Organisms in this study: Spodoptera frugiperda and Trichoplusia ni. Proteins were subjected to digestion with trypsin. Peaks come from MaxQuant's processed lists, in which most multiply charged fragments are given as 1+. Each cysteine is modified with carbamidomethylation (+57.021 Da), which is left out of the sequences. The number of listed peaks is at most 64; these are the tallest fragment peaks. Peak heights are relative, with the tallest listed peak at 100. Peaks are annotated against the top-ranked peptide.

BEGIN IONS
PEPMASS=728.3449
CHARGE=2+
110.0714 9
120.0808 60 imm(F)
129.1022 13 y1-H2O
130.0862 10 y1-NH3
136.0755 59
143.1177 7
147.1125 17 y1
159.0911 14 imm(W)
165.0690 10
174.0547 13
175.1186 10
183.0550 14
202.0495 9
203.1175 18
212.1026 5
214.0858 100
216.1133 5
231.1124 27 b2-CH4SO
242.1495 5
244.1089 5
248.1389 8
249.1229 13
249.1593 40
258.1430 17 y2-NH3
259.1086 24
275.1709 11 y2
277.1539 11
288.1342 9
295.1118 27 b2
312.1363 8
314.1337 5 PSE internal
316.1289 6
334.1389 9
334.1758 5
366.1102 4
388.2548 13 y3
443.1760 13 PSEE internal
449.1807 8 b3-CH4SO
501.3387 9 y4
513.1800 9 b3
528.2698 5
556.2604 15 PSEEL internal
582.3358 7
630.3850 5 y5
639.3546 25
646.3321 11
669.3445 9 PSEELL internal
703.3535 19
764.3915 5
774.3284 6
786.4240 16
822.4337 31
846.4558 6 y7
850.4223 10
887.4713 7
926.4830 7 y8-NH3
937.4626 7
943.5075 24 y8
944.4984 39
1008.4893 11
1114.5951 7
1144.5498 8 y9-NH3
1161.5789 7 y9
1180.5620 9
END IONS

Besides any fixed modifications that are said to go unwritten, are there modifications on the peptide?
Yes, the peptide has oxidation on M2 and dioxidation on W3.

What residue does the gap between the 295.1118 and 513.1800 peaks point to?
Delta = 218.0682; match: tryptophan (W) with dioxidation (residue mass 218.0691).

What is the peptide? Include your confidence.
FM(ox)W(diox)PSEELLQK - probable

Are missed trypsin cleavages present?
No site was missed.

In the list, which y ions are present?
y1, y2, y3, y4, y5, y7, y8 and y9.